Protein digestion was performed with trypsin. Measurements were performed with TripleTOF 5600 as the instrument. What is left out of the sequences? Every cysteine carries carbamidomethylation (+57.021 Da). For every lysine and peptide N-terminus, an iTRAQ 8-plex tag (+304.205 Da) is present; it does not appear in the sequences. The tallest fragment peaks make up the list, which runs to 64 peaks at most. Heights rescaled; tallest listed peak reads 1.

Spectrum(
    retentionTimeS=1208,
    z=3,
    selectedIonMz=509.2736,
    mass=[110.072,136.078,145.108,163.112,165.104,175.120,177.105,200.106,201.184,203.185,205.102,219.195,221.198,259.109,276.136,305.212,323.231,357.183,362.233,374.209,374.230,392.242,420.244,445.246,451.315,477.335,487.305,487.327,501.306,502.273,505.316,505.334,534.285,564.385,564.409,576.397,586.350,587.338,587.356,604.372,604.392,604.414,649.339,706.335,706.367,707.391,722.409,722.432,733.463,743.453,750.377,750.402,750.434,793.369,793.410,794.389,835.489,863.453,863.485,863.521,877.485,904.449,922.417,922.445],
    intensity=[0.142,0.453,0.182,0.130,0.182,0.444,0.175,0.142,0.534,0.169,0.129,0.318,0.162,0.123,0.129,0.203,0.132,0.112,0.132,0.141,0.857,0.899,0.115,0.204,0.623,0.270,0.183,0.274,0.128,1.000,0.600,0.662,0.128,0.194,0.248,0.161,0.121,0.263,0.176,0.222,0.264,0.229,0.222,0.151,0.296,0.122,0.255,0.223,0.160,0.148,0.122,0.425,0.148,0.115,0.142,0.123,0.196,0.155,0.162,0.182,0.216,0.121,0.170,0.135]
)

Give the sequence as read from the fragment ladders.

The neutral mass of the precursor (m/z 509.2736, 3+) is 1524.799 Da.

For the y series, read from the C-terminus and start from water plus a proton (19.018):
y1 175.120: +156.102 = R
y3 374.209: +199.089 = possibly A + Q (order not shown)
y4 445.246: +71.037 = A
y5 502.273: +57.027 = G
y6 649.339: +147.066 = F
y7 706.367: +57.028 = G
y8 793.410: +87.043 = S
y9 922.445: +129.035 = E
MH+ exceeds the last y ion by 603.36, corresponding to possibly L/I + W, after taking off the terminal +304.21 (order not shown)

b-ion ladder, read starting at the N-terminus, from a single proton (1.007):
b1 392.242: +391.235 = S with the terminal +304.21
b2 505.334: +113.092 = L/I
b3 604.392: +99.058 = V
b? 877.485: +273.093 = possibly S + W (order not shown)

Combined: SLVESGFGA<gap 199.089>R. These steps give only the mass of each gap. Mass does not tell L from I, so L stands for either.

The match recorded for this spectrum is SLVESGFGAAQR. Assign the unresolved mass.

The gap of 199.089 is AQ, calculated 199.096.
Peptide mass: 1524.820 Da (calculated).

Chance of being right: 0.99
Fragment annotation: y1 +R = 175.120 | y3 +AQ = 374.209 | y4 +A = 445.246 | y5 +G = 502.273 | y6 +F = 649.339 | y7 +G = 706.367 | y8 +S = 793.410 | y9 +E = 922.445 | b1 +S = 392.242 | b2 +L = 505.334 | b3 +V = 604.392 | b6 +ESG = 877.485 | y3-17 = 357.183 | b2-18 = 487.327 | a2 = 477.335 | a3 = 576.397 | internal-FGA = 276.136 | whole tag = 305.212